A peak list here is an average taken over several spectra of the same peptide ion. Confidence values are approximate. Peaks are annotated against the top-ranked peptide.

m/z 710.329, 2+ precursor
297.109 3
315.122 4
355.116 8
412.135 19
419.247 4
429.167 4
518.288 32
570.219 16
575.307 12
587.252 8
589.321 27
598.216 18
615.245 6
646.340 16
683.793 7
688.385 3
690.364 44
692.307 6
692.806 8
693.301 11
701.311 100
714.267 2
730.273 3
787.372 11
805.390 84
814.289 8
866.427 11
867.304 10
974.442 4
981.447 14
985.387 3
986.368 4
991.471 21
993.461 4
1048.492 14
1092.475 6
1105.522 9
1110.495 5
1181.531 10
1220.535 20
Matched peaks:
  518.288 y4
  589.321 y5 +A
  690.364 y6 +T
  805.390 y7 +D
  991.471 y8 +W
  1048.492 y9 +G
  1105.522 y10 +G
  1220.535 y11 +D
  315.122 b3 +QAD
  429.167 b5 +GG
  615.245 b6 +W
  730.273 b7 +D
  787.372 y7-H2O
  974.442 y8-NH3
  297.109 b3-H2O
  355.116 b4-NH3
  412.135 b5-NH3
  598.216 b6-NH3
  814.289 b8-NH3
  985.387 b10-H2O
  986.368 b10-NH3
  587.252 a6
  701.311 p-H2O²⁺
Best hit: QADGGWDTATIER (0.99)
Modified residues: none
Backbone bonds with an ion: 8 of 12

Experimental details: The biological source of the sample is Zea mays. The fragments were produced by CID.